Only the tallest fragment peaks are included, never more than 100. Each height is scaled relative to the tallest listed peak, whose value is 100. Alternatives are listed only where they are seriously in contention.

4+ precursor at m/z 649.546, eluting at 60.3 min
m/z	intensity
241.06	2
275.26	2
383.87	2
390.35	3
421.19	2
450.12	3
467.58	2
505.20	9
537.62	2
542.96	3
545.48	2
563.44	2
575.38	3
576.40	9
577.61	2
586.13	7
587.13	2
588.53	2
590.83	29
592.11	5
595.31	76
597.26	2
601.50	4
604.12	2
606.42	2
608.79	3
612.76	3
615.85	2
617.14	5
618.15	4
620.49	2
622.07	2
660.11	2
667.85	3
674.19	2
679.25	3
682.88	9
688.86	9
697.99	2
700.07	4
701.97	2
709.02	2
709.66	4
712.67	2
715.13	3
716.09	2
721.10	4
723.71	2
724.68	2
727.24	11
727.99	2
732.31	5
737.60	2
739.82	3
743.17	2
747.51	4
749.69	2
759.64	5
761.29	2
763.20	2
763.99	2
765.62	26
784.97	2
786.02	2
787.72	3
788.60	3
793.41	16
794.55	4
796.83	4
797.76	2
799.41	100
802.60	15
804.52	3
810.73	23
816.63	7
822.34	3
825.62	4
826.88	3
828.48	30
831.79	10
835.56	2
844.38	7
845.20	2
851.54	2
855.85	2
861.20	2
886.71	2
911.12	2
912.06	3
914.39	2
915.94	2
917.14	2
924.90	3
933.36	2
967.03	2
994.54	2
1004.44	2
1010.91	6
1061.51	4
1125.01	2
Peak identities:
275.26: y3
390.35: y4
505.20: y5
576.40: y6
747.51: y8
933.36: y10
575.38: y12²⁺
667.85: y14²⁺
912.06: y18²⁺
688.86: y20³⁺
727.24: y21³⁺
799.41: y23³⁺
828.48: y24³⁺
831.79: b15²⁺
682.88: y20-H2O³⁺
765.62: b14-H2O²⁺ or y22³⁺
793.41: y23-H2O³⁺ or b23³⁺
Top hit: LSTDDLKTEEEGKTDGEGNADDGAK
ID confidence: 99%
Other possibilities: none
PTMs: none | Share of listed intensity explained: 41% | Bonds covered: 13 of 24 | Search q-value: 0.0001 | Organism: Bos taurus

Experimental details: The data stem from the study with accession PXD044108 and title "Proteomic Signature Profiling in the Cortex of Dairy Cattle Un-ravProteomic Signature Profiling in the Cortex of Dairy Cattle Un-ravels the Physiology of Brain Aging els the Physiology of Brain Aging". Sample organism: Bos taurus. Recorded for this sample: material: brain cortex; health: healthy; treatment: adult (7-12 years). The peptides come from proteins digested with trypsin. Instrument used: LTQ Orbitrap. Fragmentation used: CID. Fragment m/z values are accurate only to about 0.5.